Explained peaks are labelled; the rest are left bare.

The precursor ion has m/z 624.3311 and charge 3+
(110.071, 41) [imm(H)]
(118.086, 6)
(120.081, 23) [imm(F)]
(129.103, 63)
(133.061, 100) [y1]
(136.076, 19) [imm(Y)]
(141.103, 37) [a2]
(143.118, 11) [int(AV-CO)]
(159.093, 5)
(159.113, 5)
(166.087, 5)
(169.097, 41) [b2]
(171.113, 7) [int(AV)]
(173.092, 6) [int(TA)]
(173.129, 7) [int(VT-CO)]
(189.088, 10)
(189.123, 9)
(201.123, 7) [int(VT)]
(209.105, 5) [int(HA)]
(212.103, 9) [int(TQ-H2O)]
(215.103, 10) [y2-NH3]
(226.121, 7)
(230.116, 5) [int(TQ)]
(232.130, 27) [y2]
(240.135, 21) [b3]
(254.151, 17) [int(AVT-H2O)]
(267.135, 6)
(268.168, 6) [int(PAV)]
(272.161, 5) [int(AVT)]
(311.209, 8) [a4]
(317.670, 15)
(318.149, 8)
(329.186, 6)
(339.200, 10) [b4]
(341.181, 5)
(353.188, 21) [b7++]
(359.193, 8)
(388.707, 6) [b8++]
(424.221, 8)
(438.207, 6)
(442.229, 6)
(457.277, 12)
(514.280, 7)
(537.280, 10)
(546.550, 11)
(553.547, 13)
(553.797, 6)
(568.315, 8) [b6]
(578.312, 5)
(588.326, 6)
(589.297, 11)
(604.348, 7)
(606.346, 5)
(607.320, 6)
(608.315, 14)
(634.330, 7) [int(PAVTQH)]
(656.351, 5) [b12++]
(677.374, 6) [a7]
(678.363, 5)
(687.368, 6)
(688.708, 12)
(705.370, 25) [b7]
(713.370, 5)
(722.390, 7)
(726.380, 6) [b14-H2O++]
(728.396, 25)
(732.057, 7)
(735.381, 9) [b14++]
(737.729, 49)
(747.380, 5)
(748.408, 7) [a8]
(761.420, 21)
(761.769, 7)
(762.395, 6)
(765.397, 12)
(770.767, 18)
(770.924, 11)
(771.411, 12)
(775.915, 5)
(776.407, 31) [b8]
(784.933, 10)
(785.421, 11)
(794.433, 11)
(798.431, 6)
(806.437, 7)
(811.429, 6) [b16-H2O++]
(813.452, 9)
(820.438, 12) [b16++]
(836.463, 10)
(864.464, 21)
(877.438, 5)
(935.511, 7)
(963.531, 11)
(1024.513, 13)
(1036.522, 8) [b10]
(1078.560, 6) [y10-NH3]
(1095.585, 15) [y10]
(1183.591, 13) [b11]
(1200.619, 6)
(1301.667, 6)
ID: APAVTQHAPYFKGTAVVN
ID confidence: confident, 99%
PTMs: none
Formula: C86H131N23O24
Share of listed intensity explained: 49%
Source protein: Thioredoxin-dependent peroxide reductase, mitochondrial (PRDX3, P30048)
Residues: 62-79
Organism: Homo sapiens
Order not shown by the fragments: A1-P2, T5-Q6, P9-Y10, G13-T14, A15-V16

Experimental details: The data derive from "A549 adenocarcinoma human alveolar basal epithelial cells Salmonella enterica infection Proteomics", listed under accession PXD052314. The study's record names Escherichia coli and Homo sapiens. Conditions of this sample: strain: A549; material: cells. Sample preparation did not include digestion with a protease. The spectra come from Orbitrap Exploris 480, and fragmentation was by HCD.